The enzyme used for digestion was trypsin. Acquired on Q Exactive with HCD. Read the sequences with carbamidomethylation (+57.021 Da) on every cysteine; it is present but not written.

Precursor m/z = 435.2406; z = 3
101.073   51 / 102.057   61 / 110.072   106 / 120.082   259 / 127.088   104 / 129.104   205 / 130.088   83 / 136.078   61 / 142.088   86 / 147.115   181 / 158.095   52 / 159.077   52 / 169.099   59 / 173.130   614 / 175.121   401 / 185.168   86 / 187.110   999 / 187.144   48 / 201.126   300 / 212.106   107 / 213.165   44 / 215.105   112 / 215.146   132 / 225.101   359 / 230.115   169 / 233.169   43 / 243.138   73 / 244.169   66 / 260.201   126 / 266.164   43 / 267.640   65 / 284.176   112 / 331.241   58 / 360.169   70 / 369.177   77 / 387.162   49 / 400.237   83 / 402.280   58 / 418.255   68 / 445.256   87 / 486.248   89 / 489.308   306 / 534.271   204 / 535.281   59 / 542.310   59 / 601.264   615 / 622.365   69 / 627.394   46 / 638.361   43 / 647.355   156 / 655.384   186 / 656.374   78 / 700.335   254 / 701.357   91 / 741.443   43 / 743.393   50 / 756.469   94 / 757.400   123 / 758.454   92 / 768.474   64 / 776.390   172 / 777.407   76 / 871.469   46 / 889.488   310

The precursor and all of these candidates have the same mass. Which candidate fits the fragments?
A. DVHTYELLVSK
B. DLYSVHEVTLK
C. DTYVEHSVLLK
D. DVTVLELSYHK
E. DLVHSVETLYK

Option: D; peptide: DVTVLELSYHK.

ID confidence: 99%
Marked peaks: 102.057 -> E immonium, 110.072 -> H immonium, 129.104 -> y1-H2O, 130.088 -> y1-NH3, 136.078 -> Y immonium, 147.115 -> y1, 187.110 -> a2, 215.105 -> b2, 266.164 -> y2-H2O, 267.640 -> y4++, 284.176 -> y2, 534.271 -> y4, 647.355 -> y5, 776.390 -> y6, 871.469 -> y7-H2O, 889.488 -> y7